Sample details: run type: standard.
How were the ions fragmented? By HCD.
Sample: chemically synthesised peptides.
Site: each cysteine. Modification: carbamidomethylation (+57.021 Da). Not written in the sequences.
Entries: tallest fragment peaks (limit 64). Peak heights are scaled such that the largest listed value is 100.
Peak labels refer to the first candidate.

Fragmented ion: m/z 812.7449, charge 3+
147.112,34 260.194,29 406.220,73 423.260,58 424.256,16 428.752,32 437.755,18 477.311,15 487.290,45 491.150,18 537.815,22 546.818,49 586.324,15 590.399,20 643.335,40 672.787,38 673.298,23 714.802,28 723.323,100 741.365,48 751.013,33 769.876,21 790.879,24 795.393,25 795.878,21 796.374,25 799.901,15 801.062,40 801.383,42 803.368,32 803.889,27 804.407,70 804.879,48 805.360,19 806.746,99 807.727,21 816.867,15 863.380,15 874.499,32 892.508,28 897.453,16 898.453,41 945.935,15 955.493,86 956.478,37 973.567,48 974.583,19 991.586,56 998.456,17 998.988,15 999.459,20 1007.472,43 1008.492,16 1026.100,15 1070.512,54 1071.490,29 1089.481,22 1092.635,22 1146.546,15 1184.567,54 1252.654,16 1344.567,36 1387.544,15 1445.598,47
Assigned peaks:
147.112 → y1 +K
260.194 → y2 +L
423.260 → y3 +Y
586.324 → y4 +Y
643.335 → y5 +G
406.220 → y7 2+ +PA
898.453 → y8 +S
955.493 → y9 +G
1070.512 → y10 +D
1184.567 → y11 +N
1344.567 → y12 +C
672.787 → y12 2+
1445.598 → y13 +T
723.323 → y13 2+
477.311 → b4
590.399 → b5 +L
892.508 → b8 +NTS
991.586 → b9 +V
1092.635 → b10 +T
546.818 → b10 2+
1252.654 → b11 +C
741.365 → b13 2+ +ND
769.876 → b14 2+ +G
897.453 → b17 2+ +SPA
1007.472 → b19 2+ +GY
714.802 → y13-NH3 2+
874.499 → b8-H2O
437.755 → b8-H2O 2+
973.567 → b9-H2O
974.583 → b9-NH3
487.290 → b9-H2O 2+
537.815 → b10-H2O 2+
804.407 → b15-H2O 2+
804.879 → b15-NH3 2+
998.456 → b19-H2O 2+
998.988 → b19-NH3 2+
806.746 → precursor-H2O 3+
491.150 → int TCND
Assignment: LHLLLNTSVTCNDGSPAGYYLK 99%
Mods: only the fixed ones; Calculated monoisotopic mass: 2435.2155 Da; Intensity explained: 71%; Neutral mass: 2435.213 Da; Residues the ladder does not order: L1-L4, N6-S8, P16-A17